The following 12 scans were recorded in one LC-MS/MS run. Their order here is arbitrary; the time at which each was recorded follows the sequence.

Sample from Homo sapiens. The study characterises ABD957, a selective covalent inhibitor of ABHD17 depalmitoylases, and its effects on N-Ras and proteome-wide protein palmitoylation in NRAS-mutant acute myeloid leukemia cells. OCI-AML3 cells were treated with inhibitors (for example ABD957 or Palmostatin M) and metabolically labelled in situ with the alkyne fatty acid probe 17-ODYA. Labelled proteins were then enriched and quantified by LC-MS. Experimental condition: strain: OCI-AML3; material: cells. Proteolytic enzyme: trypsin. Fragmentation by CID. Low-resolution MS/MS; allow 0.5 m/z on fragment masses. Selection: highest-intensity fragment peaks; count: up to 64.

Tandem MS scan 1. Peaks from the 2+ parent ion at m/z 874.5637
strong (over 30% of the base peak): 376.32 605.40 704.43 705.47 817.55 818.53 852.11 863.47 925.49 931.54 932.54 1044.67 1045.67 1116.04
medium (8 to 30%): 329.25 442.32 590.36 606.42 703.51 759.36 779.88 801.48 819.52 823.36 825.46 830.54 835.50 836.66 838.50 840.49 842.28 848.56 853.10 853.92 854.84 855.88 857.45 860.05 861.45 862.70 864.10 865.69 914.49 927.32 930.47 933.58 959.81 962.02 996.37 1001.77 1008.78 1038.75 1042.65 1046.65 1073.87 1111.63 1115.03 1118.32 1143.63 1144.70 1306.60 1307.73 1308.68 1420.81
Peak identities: 329.25: b1, 376.32: y1, 442.32: b2, 590.36: y3, 605.40: b3, 703.51: y4, 704.43: b4, 817.55: b5, 865.69: parent-H2O^2, 914.49: b6 or y6-NH3, 931.54: y6, 1044.67: y7, 1045.67: b7, 1046.65: b7 isotope, 1143.63: y8
Suggested sequence: (+229.16)-VIYVLPMLTIK(+229.16)
Assignment confidence: 99%
RT (min): 170.1

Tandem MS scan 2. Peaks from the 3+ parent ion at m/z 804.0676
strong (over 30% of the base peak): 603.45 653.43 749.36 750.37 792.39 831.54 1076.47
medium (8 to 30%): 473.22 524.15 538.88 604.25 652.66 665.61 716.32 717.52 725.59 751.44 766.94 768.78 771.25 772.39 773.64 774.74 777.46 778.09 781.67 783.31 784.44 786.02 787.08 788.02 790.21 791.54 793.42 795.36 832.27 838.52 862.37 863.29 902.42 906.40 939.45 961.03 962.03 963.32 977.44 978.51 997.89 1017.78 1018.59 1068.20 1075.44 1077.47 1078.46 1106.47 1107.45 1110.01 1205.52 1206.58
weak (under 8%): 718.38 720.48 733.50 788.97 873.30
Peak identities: 524.15: y4, 603.45: y10^2 or b9^2, 717.52: b11^2, 720.48: b4, 749.36: y6, 750.37: y6 isotope, 774.74: b12^2, 831.54: b13^2, 862.37: y7, 906.40: b6, 963.32: b7, 977.44: y8, 978.51: y8 isotope, 1068.20: b17^2, 1076.47: b8, 1077.47: b8 isotope, 1106.47: y9, 1205.52: y10 or b9
Suggested sequence: (+229.16)-VMEMADGIEVEDLPQFTTR
Assignment confidence: 99%
RT (min): 144.5

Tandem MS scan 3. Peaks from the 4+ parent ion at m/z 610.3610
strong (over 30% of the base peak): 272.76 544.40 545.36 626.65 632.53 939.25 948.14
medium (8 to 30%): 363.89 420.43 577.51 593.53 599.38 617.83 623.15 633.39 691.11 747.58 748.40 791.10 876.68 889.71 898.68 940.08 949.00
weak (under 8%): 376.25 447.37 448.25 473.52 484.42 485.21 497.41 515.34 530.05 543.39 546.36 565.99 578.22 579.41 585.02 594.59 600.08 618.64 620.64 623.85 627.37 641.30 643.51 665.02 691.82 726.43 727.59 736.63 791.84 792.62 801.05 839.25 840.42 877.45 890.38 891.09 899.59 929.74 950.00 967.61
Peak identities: 272.76: y3^2, 363.89: b5^2 or y5-H2O^2, 376.25: y1, 420.43: b6^2, 447.37: y2, 448.25: y2 isotope, 544.40: y3, 545.36: y3 isotope, 577.51: b8^2, 632.53: b9-H2O^2, 691.11: b10^2, 736.63: y11^2, 747.58: b11^2, 791.10: b12^2, 889.71: b14-H2O^2, 898.68: b14^2, 939.25: b15-H2O^2, 948.14: b15^2, 967.61: b7
Suggested sequence: (+229.16)-SPAQILQWQVLSNTVPAK(+229.16)
Assignment confidence: 99%
RT (min): 148.0

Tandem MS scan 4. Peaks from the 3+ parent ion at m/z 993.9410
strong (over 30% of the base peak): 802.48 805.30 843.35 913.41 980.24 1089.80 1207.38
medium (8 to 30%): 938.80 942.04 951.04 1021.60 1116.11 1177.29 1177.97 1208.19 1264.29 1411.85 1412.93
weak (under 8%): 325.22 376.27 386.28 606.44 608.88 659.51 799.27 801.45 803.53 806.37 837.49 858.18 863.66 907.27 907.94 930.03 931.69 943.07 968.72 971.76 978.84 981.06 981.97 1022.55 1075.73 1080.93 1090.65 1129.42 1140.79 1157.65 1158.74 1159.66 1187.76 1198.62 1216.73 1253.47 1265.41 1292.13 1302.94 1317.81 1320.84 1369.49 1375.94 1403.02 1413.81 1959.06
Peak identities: 376.27: y1, 606.44: y3, 608.88: y7^2, 659.51: y8^2, 801.45: y11^2, 802.48: y5, 803.53: y5 isotope, 805.30: y16^3, 843.35: y17^3, 858.18: y12^2, 913.41: y19^3, 931.69: y13^2, 951.04: y20^3, 980.24: y14^2, 1021.60: b7, 1022.55: b7 isotope, 1089.80: b16^2, 1158.74: y15^2, 1187.76: b18^2, 1207.38: y16^2, 1216.73: y7, 1253.47: b19^2, 1264.29: y17^2, 1302.94: b20^2, 1317.81: y8, 1320.84: y18^2, 1369.49: y19^2, 1412.93: y9-H2O, 1959.06: y14
Suggested sequence: (+42.01)-SLPLNPK(+229.16)PFLNGLTGK(+229.16)PVMVK(+229.16)
Assignment confidence: 99%
RT (min): 156.4

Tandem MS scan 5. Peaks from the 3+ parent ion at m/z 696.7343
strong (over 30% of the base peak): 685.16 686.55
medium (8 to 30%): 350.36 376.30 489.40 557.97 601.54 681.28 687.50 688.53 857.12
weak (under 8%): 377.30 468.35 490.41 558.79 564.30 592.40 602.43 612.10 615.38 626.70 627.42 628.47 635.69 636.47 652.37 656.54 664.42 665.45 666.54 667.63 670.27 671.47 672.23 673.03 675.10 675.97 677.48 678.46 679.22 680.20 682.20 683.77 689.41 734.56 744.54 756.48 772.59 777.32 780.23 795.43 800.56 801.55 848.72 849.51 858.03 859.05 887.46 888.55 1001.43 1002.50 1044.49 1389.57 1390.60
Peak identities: 350.36: y4^2, 376.30: y1, 377.30: y1 isotope, 489.40: y2, 490.41: y2 isotope, 557.97: b8^2, 601.54: b9^2, 666.54: y10^2, 686.55: b11-H2O^2, 857.12: b14^2, 887.46: y6, 1001.43: b7, 1002.50: b7 isotope, 1389.57: b11
Suggested sequence: (+229.16)-DIAVEEDLSSTPLLK(+229.16)
Assignment confidence: 99%
RT (min): 133.0

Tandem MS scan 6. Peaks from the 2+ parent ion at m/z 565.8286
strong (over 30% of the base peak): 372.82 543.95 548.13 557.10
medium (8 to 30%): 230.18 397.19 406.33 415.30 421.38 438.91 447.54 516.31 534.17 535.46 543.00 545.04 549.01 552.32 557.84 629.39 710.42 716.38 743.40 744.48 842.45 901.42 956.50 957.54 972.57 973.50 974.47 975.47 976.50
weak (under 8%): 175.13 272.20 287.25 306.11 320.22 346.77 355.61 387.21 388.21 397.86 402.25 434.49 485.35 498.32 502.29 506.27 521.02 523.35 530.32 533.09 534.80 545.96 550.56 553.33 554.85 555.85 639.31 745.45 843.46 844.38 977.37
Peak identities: 175.13: y1, 272.20: y2-NH3, 287.25: b1, 387.21: a2, 388.21: y3, 397.19: b2-H2O, 415.30: b2, 498.32: b3-H2O, 502.29: y4, 516.31: b3, 557.10: parent-H2O^2, 629.39: b4, 716.38: y6, 743.40: b5, 842.45: b6, 843.46: b6 isotope, 956.50: b7, 957.54: b7 isotope
Suggested sequence: (+229.16)-GQTLNVNR
Assignment confidence: 99%
RT (min): 51.7

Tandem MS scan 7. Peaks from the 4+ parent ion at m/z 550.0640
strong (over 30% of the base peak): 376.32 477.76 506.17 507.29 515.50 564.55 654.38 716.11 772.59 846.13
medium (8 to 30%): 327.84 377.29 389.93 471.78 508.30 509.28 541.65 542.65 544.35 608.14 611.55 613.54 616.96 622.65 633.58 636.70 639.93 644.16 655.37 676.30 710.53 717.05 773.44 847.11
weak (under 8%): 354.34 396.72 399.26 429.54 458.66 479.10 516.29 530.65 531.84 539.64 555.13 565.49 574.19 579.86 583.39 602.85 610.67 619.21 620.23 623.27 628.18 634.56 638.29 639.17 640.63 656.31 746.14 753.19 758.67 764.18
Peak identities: 327.84: y3^2, 376.32: y1, 377.29: y1 isotope, 389.93: b5^2, 477.76: b13^3, 515.50: b14^3, 564.55: b15^3, 602.85: y9^2, 608.14: b16^3, 644.16: b11^2, 654.38: y3, 655.37: y3 isotope, 710.53: y12^2, 716.11: b13^2, 746.14: y13^2, 772.59: b14^2, 846.13: b15^2
Suggested sequence: (+229.16)-IINHAAGSHGVSGIFMK(+229.16)
Assignment confidence: 99%
RT (min): 104.8

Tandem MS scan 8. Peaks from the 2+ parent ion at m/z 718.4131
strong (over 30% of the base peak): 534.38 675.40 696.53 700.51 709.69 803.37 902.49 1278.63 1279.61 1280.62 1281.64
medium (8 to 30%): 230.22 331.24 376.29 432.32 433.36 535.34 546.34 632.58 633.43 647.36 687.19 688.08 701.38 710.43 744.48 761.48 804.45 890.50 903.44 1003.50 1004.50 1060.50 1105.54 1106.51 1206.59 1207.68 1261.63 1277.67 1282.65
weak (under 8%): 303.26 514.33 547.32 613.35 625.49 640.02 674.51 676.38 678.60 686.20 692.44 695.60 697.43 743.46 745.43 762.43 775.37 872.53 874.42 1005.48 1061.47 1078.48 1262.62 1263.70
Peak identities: 303.26: a1, 331.24: b1, 376.29: y1, 432.32: b2, 433.36: y2, 534.38: y3, 535.34: y3 isotope, 546.34: b3, 547.32: b3 isotope, 633.43: y4, 647.36: a4, 675.40: b4, 676.38: b4 isotope, 709.69: parent-H2O^2, 743.46: y5-H2O, 744.48: y5-NH3, 745.43: y5-NH3 isotope, 761.48: y5, 762.43: y5 isotope, 775.37: a5, 803.37: b5, 804.45: b5 isotope, 872.53: y6-H2O, 874.42: a6, 890.50: y6, 902.49: b6, 903.44: b6 isotope, 1003.50: b7, 1004.50: y7, 1005.48: y7 isotope, 1060.50: b8, 1061.47: b8 isotope, 1105.54: y8, 1106.51: y8 isotope
Suggested sequence: (+229.16)-TTNEQVTGK(+229.16)
Assignment confidence: 99%
RT (min): 58.1

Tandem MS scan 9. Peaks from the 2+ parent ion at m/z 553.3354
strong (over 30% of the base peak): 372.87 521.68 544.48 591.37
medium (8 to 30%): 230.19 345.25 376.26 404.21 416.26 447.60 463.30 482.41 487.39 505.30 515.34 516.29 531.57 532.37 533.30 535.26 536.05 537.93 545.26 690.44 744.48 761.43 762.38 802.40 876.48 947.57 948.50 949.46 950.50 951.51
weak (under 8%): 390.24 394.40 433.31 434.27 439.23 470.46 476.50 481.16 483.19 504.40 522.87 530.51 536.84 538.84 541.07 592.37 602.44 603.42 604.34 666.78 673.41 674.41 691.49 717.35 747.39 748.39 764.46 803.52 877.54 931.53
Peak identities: 345.25: b1, 376.26: y1, 416.26: b2, 433.31: y2, 487.39: a3 or y3-NH3, 504.40: y3, 515.34: b3, 516.29: b3 isotope, 544.48: parent-H2O^2, 591.37: y4, 592.37: y4 isotope, 602.44: b4, 690.44: y5, 691.49: y5 isotope, 744.48: y6-NH3, 761.43: y6, 762.38: y6 isotope
Suggested sequence: (+229.16)-DAVSAGK(+229.16)
Assignment confidence: 95%
Other possibilities: (+229.16)-DSVAAGK(+229.16) (5%)
The evidence is split between these peptides.
RT (min): 55.7

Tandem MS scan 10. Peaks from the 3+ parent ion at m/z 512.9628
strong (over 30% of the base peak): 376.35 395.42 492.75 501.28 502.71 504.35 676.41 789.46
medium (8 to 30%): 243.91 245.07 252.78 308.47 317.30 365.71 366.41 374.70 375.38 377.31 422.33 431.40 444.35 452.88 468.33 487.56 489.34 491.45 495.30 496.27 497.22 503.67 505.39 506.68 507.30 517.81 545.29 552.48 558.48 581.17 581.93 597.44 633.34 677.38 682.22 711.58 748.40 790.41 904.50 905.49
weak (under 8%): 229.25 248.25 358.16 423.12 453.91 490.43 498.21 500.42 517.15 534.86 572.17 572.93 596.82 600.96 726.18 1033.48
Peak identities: 252.78: y2^2, 317.30: y3^2, 374.70: y4^2, 376.35: y1, 377.31: y1 isotope, 395.42: b5^2, 431.40: y5^2, 444.35: b2, 452.88: b6^2, 504.35: y2, 505.39: y2 isotope, 507.30: parent-H2O^3, 517.15: b7^2, 545.29: b3, 633.34: y3, 676.41: b4, 677.38: b4 isotope, 748.40: y4, 789.46: b5, 790.41: b5 isotope, 904.50: b6, 905.49: b6 isotope, 1033.48: b7
Suggested sequence: (+229.16)-TITMLDEQK(+229.16)
Assignment confidence: 99%
RT (min): 101.5

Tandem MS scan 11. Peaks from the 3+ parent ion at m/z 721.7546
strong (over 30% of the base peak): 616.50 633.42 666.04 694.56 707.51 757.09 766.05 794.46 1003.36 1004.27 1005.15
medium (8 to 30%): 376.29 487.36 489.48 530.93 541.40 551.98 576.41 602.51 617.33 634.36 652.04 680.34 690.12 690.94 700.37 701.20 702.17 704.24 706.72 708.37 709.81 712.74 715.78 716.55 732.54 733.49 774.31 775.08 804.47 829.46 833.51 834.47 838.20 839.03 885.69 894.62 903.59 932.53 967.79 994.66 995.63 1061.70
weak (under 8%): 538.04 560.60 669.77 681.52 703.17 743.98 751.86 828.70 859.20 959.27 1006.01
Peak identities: 376.29: y1, 487.36: b2 or b4^2, 489.48: y2, 551.98: b5^2, 576.41: y3, 616.50: b6^2, 633.42: y4, 634.36: y4 isotope, 666.04: b7^2, 707.51: b8-H2O^2, 732.54: y5, 733.49: y5 isotope, 757.09: b9-H2O^2, 766.05: b9^2, 794.46: b10^2, 833.51: y6, 834.47: y6 isotope, 838.20: b11^2, 885.69: b12-H2O^2, 894.62: b12^2 or y12-H2O^2, 903.59: y12^2, 932.53: y7, 1061.70: y8
Suggested sequence: (+229.16)-QEEK(+229.16)EEVTVGSLK(+229.16)
Assignment confidence: 99%
RT (min): 92.6

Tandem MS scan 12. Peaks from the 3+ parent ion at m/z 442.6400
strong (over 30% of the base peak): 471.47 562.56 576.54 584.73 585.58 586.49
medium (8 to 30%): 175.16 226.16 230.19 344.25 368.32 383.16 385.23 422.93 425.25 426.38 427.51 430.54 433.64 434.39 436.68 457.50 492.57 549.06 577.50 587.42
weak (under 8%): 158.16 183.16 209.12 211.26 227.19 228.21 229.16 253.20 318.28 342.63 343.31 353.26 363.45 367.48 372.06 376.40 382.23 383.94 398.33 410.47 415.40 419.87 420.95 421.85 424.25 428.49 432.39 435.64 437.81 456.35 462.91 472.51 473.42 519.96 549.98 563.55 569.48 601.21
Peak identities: 175.16: y1, 343.31: b1, 368.32: y3-NH3, 385.23: y3, 436.68: parent-H2O^3, 456.35: b2, 471.47: b4^2, 492.57: y6^2, 576.54: b6^2
Suggested sequence: (+229.16)-LLQK(+229.16)PLR
Assignment confidence: 99%
RT (min): 94.6